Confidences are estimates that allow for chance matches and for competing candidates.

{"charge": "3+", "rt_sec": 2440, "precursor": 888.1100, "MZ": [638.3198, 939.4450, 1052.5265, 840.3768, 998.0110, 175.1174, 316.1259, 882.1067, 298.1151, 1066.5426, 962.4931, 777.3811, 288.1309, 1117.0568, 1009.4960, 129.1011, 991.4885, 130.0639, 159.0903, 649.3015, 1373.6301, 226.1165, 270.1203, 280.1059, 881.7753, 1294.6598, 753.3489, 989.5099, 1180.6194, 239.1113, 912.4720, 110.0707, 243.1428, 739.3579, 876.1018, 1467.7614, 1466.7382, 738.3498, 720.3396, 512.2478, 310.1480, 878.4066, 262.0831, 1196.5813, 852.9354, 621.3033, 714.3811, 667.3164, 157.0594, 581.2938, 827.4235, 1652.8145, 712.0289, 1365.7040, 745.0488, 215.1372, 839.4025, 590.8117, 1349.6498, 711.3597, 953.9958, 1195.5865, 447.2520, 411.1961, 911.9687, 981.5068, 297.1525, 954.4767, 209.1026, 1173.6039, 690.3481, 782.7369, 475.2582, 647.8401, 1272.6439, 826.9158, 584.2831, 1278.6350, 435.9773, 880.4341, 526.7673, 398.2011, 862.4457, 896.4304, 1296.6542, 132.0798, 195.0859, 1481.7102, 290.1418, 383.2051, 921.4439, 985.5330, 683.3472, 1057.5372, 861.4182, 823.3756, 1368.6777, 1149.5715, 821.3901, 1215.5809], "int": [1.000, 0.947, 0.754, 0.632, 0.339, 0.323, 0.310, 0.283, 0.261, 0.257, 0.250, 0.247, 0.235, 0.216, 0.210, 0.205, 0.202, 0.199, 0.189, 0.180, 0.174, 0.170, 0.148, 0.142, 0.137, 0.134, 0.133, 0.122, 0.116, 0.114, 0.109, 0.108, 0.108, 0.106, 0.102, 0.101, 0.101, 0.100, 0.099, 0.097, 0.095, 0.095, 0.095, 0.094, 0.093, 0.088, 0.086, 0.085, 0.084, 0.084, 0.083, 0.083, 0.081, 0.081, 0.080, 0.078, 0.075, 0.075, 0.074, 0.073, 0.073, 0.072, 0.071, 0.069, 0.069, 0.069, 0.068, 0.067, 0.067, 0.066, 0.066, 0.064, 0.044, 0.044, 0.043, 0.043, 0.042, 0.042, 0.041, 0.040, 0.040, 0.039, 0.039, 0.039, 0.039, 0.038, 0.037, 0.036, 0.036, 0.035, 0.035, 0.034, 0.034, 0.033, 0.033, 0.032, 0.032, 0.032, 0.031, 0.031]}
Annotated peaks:
- 110.0707: H immonium
- 159.0903: W immonium
- 175.1174: y1
- 209.1026: internal HA
- 215.1372: internal IT
- 239.1113: internal TH
- 243.1428: internal NK
- 288.1309: a2
- 290.1418: y2
- 298.1151: b2-H2O
- 310.1480: internal THA
- 316.1259: b2
- 411.1961: b3-H2O
- 475.2582: y4
- 512.2478: b4-H2O
- 526.7673: y9++
- 590.8117: y10++
- 621.3033: y5-NH3
- 638.3198: y5
- 647.8401: y11++
- 649.3015: b5-H2O
- 667.3164: b5
- 683.3472: y12++
- 720.3396: b6-H2O
- 738.3498: b6
- 739.3579: b6 iso1
- 745.0488: y20+++
- 753.3489: y6
- 782.7369: y21+++
- 821.3901: b7-H2O
- 826.9158: y14++
- 827.4235: y14++ iso1
- 839.4025: b7
- 840.3768: y7
- 852.9354: b15-H2O++
- 878.4066: b8-H2O
- 881.7753: p-H2O+++
- 882.1067: p-NH3+++
- 896.4304: b8
- 911.9687: y16++
- 912.4720: y16++ iso1
- 921.4439: y8-H2O
- 939.4450: y8
- 953.9958: y17-NH3++
- 962.4931: y17++
- 981.5068: a9
- 989.5099: y18-NH3++
- 991.4885: b9-H2O
- 998.0110: y18++
- 1009.4960: b9
- 1052.5265: y9
- 1057.5372: y19-H2O++
- 1066.5426: y19++
- 1117.0568: y20++
- 1173.6039: y21++
- 1180.6194: y10
- 1195.5865: b10
- 1196.5813: b10 iso1
- 1278.6350: b11-H2O
- 1294.6598: y11
- 1349.6498: b12-H2O
- 1365.7040: y12
- 1466.7382: y13
- 1481.7102: b13
- 1652.8145: y14
Best hit: EWITHATGIWTANKIVSDYGKDR at M+1
Estimated confidence: 90%
Mods: none; Explained intensity: 78%; Source protein: Carboxypeptidase A5 (CPA5, Q8WXQ8); Residues: 199-221; Taxon: Homo sapiens; Measured neutral mass: 2661.308 Da (M+1 peak)

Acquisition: Taxon: Homo sapiens. The proteins had been digested by trypsin. Fragmentation used: HCD.